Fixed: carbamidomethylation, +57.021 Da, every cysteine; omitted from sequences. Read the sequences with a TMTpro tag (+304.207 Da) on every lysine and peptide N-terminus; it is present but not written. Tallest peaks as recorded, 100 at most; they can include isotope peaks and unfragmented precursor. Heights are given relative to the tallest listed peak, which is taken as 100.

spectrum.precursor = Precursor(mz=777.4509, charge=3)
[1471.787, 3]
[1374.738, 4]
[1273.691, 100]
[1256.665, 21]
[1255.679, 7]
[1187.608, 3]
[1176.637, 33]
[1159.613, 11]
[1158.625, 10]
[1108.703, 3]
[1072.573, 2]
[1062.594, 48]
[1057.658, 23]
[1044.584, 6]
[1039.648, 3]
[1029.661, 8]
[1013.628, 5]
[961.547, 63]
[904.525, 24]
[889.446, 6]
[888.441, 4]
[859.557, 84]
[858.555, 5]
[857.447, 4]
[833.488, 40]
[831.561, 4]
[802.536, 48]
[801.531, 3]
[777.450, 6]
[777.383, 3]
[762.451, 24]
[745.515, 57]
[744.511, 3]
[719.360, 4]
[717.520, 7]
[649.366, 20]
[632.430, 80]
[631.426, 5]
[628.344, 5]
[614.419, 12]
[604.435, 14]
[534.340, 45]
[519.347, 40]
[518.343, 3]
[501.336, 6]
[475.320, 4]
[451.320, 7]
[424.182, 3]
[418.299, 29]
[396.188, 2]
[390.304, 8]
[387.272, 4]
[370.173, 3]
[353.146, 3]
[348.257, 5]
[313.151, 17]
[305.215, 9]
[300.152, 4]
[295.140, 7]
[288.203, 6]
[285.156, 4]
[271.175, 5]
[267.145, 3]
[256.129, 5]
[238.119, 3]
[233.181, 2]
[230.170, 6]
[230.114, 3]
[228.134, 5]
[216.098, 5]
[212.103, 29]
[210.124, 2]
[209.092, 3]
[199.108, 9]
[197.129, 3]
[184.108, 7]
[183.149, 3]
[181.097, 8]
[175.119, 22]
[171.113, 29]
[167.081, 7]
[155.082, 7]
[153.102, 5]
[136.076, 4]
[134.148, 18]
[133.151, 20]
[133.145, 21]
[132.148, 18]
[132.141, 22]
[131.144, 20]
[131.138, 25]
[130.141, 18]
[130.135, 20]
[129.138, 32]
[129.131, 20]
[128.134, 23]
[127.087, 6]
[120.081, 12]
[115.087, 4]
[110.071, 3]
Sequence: LTLLGGPTPNTGAALDFVLR
Est. probability: 99%
Also possible: -
Mods: only the fixed ones; Formula: C100[13C]7H177N25[15N]2O30; Calculated mass: 2329.3330 Da; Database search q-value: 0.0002; Neutral mass: 2329.331 Da; Stretches of unproven order: none
Interpreted peaks:
120.08,F immonium
127.09,int(GP-CO)
128.13,reporter
129.13,reporter
129.14,reporter
130.14,reporter
130.14,reporter
131.14,reporter
131.14,reporter
132.14,reporter
132.15,reporter
133.15,reporter
133.15,reporter
134.15,reporter
155.08,int(GP)
171.11,int(LG)
175.12,y_1
181.10,int(PT-H2O)
184.11,int(PN-CO)
199.11,int(PT)
212.10,int(PN)
216.10,int(NT)
228.13,int(LGG)
230.11,int(TGA)
238.12,int(GPT-H2O)
256.13,int(GPT)
271.18,y_2-NH3
288.20,y_2
295.14,int(TPN-H2O)
305.22,cleaved tag
313.15,int(TPN)
370.17,int(PNTG)
387.27,y_3
390.30,a_1
418.30,b_1
501.34,b_2-H2O
519.35,b_2
534.34,y_4
604.44,a_3
614.42,b_3-H2O
628.34,y_12-H2O++
632.43,b_3
649.37,y_5
717.52,a_4
745.52,b_4
762.45,y_6
777.45,precursor+++
802.54,b_5
831.56,a_6
833.49,y_7
859.56,b_6
904.53,y_8
961.55,y_9
1029.66,a_8
1039.65,b_8-H2O
1044.58,y_10-H2O
1057.66,b_8
1062.59,y_10
1158.63,y_11-H2O
1159.61,y_11-NH3
1176.64,y_11
1255.68,y_12-H2O
1256.67,y_12-NH3
1273.69,y_12
1374.74,y_13
1471.79,y_14

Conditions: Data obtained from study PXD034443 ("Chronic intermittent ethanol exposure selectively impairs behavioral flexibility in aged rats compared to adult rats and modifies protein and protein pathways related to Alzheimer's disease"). Organism of origin: Rattus norvegicus. The sample: material: hippocampus; time: aged (70 weeks old at start); tmt mix: ethanol gavage and water gavage rats; fraction: 20. Digested with trypsin. Instrument of acquisition: Q Exactive HF.